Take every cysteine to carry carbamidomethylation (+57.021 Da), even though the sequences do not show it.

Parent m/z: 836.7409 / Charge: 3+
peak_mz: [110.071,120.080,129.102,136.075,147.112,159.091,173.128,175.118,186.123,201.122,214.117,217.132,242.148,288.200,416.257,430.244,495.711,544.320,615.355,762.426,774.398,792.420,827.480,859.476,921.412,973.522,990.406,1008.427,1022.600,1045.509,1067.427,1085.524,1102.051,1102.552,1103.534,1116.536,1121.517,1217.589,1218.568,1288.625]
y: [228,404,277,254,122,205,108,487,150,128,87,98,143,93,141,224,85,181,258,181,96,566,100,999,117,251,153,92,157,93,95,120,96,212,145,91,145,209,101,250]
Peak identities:
| m/z | ion |
|---|---|
| 175.118 | y1 +R |
| 288.200 | y2 +L |
| 416.257 | y4 +GA |
| 544.320 | y5 +Q |
| 615.355 | y6 +A |
| 762.426 | y7 +F |
| 859.476 | y8 +P |
| 430.244 | y8++ |
| 973.522 | y9 +N |
| 1102.552 | y10 +E |
| 1217.589 | y11 +D |
| 1288.625 | y12 +A |
| 921.412 | b10 |
| 1008.427 | b11 +S |
| 1121.517 | b12 +L |
| 1085.524 | y10-NH3 |
| 990.406 | b11-H2O |
| 173.128 | int(SL-CO) |
| 201.122 | int(SL) |
| 242.148 | int(GAL) |
| 120.080 | immonium F |
Candidate peptides:
  VSN[+0.9840]GAGTM[+15.9949]SVSLVADENPFAQGALR [medium]
Precursor neutral mass: 2507.201 Da

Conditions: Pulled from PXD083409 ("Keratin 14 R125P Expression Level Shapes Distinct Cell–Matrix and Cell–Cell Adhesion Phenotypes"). The sample under study is from Homo sapiens. Protein digestion was performed with trypsin. Spectra were acquired on Q Exactive HF.